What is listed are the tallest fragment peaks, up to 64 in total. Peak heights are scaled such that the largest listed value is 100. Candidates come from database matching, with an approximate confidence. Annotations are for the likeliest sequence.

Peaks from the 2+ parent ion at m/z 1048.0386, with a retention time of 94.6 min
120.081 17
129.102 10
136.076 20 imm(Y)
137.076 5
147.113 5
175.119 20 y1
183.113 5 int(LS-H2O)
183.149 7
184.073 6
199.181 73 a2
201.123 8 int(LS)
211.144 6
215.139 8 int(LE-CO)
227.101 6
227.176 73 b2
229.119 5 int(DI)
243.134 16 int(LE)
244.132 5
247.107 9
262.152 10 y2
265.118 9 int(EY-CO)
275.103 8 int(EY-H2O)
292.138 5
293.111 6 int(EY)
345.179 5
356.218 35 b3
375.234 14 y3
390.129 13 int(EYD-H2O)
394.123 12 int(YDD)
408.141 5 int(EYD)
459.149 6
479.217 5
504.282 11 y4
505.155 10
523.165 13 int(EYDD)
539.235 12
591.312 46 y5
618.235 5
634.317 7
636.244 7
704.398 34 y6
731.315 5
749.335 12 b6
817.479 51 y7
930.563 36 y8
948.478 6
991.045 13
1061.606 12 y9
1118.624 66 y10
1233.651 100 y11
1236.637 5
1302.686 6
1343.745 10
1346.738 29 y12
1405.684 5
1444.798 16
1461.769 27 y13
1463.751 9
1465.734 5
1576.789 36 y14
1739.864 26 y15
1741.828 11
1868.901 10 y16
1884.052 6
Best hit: LLEYDDIDGMILLSELSR
ID confidence: near certain, 99%
Elemental formula: C92H151N21O32S | Calculated monoisotopic mass: 2094.0555 Da | Explained intensity: 78% | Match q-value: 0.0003 | Observed mass: 2094.063 Da

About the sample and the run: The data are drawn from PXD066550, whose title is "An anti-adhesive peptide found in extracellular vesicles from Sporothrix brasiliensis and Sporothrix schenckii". Origin (species): Sporothrix sp. Protein cleavage by trypsin. The mass spectrometer used was Orbitrap Exploris 480, with HCD as the fragmentation method.